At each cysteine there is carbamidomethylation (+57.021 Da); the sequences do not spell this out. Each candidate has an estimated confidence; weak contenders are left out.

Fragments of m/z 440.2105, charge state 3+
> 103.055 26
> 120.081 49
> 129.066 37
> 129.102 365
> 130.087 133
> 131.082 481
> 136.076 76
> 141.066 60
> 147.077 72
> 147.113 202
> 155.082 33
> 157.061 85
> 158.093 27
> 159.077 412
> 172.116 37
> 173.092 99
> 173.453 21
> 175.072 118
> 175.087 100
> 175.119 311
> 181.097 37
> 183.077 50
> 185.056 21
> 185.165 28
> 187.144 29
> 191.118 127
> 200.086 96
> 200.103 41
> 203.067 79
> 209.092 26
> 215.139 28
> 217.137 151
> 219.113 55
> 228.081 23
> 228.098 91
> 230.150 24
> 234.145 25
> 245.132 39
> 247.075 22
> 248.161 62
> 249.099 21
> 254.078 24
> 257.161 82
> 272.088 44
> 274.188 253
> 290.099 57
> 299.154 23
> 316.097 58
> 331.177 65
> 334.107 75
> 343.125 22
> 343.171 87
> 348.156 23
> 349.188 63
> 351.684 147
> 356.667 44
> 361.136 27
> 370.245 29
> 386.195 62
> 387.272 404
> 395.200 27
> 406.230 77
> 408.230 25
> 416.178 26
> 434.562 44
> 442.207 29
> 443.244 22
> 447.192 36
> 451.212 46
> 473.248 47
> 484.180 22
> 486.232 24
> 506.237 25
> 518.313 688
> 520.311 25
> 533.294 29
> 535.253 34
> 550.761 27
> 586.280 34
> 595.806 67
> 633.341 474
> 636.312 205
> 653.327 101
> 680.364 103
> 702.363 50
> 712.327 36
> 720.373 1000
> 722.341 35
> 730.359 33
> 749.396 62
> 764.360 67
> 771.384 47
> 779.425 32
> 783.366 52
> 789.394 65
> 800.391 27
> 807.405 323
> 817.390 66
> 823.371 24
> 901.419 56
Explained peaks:
ion	m/z
y(1) +K	147.113
y(2) +W(ox)	349.188
y(4) +GE	535.253
y(6) +TQ	764.360
y(7) +H	901.419
y(7)^2	451.212
y(9)^2 +AQ	550.761
y(10)^2 +A	586.280
b(2) +FA	219.113
y(1)-H2O	129.102
y(1)-NH3	130.087
y(2)-H2O	331.177
y(7)-H2O^2	442.207
y(8)-H2O^2	506.237
a(2)	191.118
immonium F	120.081
Suggested sequence: FAAQHTQGEW(ox)K, probability 40%

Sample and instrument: Species in the dataset: Sulfurospirillum multivorans and Sulfurospirillum cavolei NBRC 109482. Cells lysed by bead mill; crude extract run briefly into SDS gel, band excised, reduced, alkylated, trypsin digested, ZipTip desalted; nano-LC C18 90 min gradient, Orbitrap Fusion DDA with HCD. Conditions of this sample: material: cells; extract: crude extract, short SDS gel cleanup. The proteins underwent trypsin digestion. Instrument used: Orbitrap Fusion. Fragmentation used: HCD.